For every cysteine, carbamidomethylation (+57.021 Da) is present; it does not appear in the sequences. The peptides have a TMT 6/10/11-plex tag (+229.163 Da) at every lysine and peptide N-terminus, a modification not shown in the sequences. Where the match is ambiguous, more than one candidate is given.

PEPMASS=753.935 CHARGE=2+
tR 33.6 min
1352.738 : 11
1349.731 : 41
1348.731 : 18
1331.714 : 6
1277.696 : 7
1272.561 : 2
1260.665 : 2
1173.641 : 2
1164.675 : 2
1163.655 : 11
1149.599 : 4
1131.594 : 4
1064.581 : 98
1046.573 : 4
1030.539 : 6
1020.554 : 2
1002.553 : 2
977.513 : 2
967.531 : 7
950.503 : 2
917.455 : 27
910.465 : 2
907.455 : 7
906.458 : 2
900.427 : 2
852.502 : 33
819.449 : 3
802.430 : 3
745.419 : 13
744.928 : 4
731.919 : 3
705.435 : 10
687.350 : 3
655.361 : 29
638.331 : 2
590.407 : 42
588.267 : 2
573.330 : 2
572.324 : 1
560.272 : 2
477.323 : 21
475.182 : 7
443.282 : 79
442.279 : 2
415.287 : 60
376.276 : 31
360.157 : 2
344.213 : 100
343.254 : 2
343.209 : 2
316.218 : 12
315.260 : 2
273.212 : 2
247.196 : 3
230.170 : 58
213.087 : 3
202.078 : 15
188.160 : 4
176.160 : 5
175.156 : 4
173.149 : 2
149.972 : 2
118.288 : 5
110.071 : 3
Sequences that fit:
1. NVPDFDLTK (confidence 0.99)
Calculated mass: 1505.8495 Da | Share of listed intensity explained: 79% | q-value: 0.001 | Order not shown by the fragments: none
Assigned peaks: 213.087 = int. PD, 230.170 = cleaved tag, 316.218 = a1, 344.213 = b1, 360.157 = int. PDF, 376.276 = y1, 415.287 = a2, 443.282 = b2, 475.182 = int. PDFD, 477.323 = y2, 573.330 = y8-H2O^2, 588.267 = int. PDFDL, 590.407 = y3, 638.331 = b4-NH3, 655.361 = b4, 705.435 = y4, 744.928 = p-H2O^2, 745.419 = p-NH3^2, 802.430 = b5, 852.502 = y5, 900.427 = b6-NH3, 917.455 = b6, 950.503 = y6-NH3, 967.531 = y6, 1002.553 = a7, 1030.539 = b7, 1046.573 = y7-H2O, 1064.581 = y7, 1131.594 = b8, 1163.655 = y8

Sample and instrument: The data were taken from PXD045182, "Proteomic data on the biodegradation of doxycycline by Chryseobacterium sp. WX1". organism=Chryseobacterium sp. P567. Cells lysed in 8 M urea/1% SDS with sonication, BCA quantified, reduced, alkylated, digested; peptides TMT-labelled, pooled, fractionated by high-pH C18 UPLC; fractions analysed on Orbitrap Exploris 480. Digested with trypsin. Instrument used: Orbitrap Exploris 480. Fragmentation used: HCD.